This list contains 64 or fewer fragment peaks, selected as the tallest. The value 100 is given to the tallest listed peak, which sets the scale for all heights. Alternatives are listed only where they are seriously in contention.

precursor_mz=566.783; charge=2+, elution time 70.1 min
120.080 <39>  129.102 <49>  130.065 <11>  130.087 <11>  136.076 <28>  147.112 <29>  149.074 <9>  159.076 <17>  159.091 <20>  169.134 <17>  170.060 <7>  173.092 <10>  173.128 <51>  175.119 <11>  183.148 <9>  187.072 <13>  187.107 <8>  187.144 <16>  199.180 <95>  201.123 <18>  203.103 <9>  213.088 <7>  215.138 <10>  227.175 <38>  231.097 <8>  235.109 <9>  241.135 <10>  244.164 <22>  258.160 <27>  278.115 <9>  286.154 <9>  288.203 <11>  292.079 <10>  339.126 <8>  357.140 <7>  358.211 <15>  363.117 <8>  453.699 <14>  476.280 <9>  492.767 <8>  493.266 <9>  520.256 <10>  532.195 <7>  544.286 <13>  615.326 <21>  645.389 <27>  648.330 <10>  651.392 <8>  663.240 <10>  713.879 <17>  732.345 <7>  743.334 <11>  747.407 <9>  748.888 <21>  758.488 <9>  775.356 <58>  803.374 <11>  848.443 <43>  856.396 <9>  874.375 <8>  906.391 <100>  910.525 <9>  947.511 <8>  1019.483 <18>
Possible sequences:
1. IIMC(cam)AWNPK | 0.99
Mods: carbamidomethylation on C4; Formula: C51H81N13O12S2; Calculated mass: 1131.5569 Da; Share of listed intensity explained: 44%; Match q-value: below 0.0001; Measured neutral mass: 1131.551 Da; Order not shown by the fragments: none
Peak labels:
129.102: y1-H2O
130.087: y1-NH3
147.112: y1
159.091: immonium W
199.180: a2
227.175: b2
244.164: y2
358.211: b3
363.117: internal-MC(cam)A
453.699: y7++
532.195: internal-C(cam)AWN
544.286: y4
615.326: y5
775.356: b6
906.391: y7
1019.483: y8

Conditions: The specimen is from Cricetulus griseus. Sample details: strain: CHO-K1 (monoclonal antibody producing); material: cells; medium: SFM-II; treatment: temperature shift to 31 °C. The peptides come from proteins digested with trypsin. Instrument: Orbitrap Eclipse, HCD.